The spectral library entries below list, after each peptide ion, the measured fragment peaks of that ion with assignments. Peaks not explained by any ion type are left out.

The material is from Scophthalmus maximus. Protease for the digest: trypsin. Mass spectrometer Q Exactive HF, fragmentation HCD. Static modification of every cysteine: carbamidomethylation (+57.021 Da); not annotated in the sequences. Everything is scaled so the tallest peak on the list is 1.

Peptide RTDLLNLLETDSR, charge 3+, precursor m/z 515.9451
[
175.119 (0.28) y(1)
228.134 (0.11) internal-LN
262.151 (0.39) y(2)
300.179 (0.12) b(5)(2+)
478.226 (0.26) y(4)
486.266 (0.46) b(4)
589.258 (0.17) y(5)-H2O
599.352 (0.27) b(5)
607.262 (0.68) y(5)
713.396 (1.00) b(6)
720.355 (0.54) y(6)
826.479 (0.50) b(7)
]
Match confidence: firm, 99%

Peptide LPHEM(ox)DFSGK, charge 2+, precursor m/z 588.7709
[
110.071 (0.32) imm. H
120.080 (0.06) imm. F
129.102 (0.31) y(1)-H2O
130.086 (0.12) y(1)-NH3
147.113 (0.20) y(1)
183.148 (0.08) a(2)
186.123 (0.07) y(2)-H2O
204.133 (0.15) y(2)
211.142 (0.06) b(2)
235.118 (0.07) internal-PH
267.110 (0.05) internal-HE
291.164 (0.08) y(3)
438.236 (0.20) y(4)
451.703 (0.60) y(8)-CH4SO(2+)
483.703 (1.00) y(8)(2+)
500.229 (0.31) y(9)-CH4SO(2+)
532.229 (0.93) y(9)(2+)
556.773 (0.16) parent-CH4SO(2+)
636.295 (0.07) y(6)-CH4SO
700.295 (0.06) y(6)
765.335 (0.09) y(7)-CH4SO
829.338 (0.22) y(7)
902.398 (0.11) y(8)-CH4SO
966.396 (0.20) y(8)
]
Match confidence: firm, 99%